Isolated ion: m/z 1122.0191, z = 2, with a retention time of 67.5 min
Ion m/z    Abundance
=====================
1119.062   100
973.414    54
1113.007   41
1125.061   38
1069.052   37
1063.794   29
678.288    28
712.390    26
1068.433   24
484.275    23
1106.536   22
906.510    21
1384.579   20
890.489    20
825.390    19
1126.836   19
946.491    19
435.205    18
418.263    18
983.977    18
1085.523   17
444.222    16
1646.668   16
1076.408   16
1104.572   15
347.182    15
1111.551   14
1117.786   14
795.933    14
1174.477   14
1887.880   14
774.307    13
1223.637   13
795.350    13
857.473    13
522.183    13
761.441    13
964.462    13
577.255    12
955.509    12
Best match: ALLN(+0.98)ALDFSQTNFENEMER
Estimated probability: 95%
Formula: C96H147N25O35S; Precursor mass error: +1.1 ppm; Share of listed intensity explained: 31%; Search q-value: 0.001; Observed mass: 2242.024 Da
Labelled peaks: y3 (435.205) | b5 (484.275) | y5 (678.288) | b7 (712.390) | b9 (946.491) | y16++ (973.414) | y8 (1068.433) | p-H2O++ (1113.007) | y11 (1384.579) | y13 (1646.668)

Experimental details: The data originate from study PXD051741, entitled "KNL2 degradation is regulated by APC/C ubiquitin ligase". The biological material was derived from Arabidopsis thaliana. Sample details: extract: IgG bead affinity purification, in-gel tryptic digest. Cleaved with trypsin. MS instrument: maXis.